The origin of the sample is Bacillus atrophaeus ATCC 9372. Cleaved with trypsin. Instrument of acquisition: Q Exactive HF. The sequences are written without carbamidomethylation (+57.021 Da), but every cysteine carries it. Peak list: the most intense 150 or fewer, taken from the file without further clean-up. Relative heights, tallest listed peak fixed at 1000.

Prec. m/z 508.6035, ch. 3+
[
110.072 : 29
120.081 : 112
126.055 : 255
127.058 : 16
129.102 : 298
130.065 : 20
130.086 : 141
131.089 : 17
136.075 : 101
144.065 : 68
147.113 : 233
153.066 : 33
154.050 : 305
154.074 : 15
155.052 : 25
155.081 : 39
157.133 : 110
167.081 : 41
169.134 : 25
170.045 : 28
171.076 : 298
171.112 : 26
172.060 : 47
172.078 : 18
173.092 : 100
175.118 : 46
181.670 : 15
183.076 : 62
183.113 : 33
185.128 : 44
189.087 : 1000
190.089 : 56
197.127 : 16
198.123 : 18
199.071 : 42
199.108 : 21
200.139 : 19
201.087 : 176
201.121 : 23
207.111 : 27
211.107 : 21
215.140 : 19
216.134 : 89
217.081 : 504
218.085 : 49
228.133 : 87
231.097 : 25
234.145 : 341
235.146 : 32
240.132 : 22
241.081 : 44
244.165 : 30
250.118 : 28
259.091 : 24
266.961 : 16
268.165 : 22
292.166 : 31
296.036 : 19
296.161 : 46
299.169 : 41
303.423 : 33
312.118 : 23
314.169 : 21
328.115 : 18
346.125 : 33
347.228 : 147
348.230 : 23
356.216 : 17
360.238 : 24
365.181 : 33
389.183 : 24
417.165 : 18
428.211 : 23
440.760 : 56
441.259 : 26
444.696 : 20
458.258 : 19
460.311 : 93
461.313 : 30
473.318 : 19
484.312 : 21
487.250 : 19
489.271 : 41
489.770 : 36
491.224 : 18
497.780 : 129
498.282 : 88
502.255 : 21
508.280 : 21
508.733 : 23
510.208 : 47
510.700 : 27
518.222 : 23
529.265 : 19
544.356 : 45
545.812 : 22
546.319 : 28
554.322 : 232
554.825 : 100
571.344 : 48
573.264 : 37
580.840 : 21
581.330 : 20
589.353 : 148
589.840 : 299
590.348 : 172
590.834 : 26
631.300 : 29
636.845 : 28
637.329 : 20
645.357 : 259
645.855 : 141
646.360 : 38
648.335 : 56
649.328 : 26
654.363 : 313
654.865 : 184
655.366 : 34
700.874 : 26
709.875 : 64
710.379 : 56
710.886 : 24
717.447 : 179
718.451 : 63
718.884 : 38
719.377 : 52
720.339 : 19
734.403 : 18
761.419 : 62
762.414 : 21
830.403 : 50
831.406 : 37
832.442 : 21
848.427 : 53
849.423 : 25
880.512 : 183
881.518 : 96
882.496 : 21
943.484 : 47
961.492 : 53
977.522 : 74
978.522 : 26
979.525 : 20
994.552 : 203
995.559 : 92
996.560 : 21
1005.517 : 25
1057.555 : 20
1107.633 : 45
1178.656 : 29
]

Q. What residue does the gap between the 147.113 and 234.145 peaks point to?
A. Spacing 87.032 -> serine (S), residue mass 87.032.

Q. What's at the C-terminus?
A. Lysine (K).

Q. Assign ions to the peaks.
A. 129.102 y1-H2O+, 130.086 y1-NH3+, 131.089 y1-NH3+ M+1, 136.075 imm(Y), 147.113 y1+, 157.133 internal AL-CO, 173.092 internal EA-CO, 183.076 internal EA-H2O, 183.113 internal LS-H2O, 185.128 internal AL, 189.087 a2+, 190.089 a2+ M+1, 199.071 b2-H2O+, 200.139 internal LN-CO, 201.087 internal EA, 201.121 internal LS, 216.134 y2-H2O+, 217.081 b2+, 218.085 b2+ M+1, 228.133 internal LN, 231.097 internal EE-CO, 234.145 y2+, 235.146 y2+ M+1, 241.081 internal EE-H2O, 259.091 internal EE, 292.166 internal YK, 296.161 internal EAL-H2O, 299.169 internal ALN, 314.169 internal EAL, 328.115 b3-H2O+, 346.125 b3+, 347.228 y3+, 348.230 y3+ M+1, 356.216 internal EIL, 417.165 b4+, 428.211 internal EALN, 440.760 y7++, 441.259 y7++ M+1, 460.311 y4+, 461.313 y4+ M+1, 484.312 internal KEIL, 489.271 y8-NH3++, 489.770 y8-NH3++ M+1, 497.780 y8++, 498.282 y8++ M+1, 545.812 y9-NH3++, 554.322 y9++, 554.825 y9++ M+1, 571.344 y5-H2O+, 580.840 y10-H2O++, 581.330 y10-NH3++, 589.353 y5+, 589.840 y10++, 645.357 y11-H2O++, 645.855 y11-H2O++ M+1, 646.360 y11-H2O++ M+2, 654.363 y11++, 654.865 y11++ M+1, 655.366 y11++ M+2, 709.875 y12-H2O++, 710.379 y12-H2O++ M+1, 710.886 y12-H2O++ M+2, 717.447 y6+, 718.451 y6+ M+1, 718.884 y12++, 880.512 y7+, 881.518 y7+ M+1, 977.522 y8-NH3+, 978.522 y8-NH3+ M+1, 979.525 y8-NH3+ M+2, 994.552 y8+, 995.559 y8+ M+1, 996.560 y8+ M+2, 1107.633 y9+

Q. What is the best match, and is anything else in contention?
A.
- SEEALNYKEILSK - 99%

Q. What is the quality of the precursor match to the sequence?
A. Compared with the calculated m/z (508.6032), the error amounts to +0.5 ppm.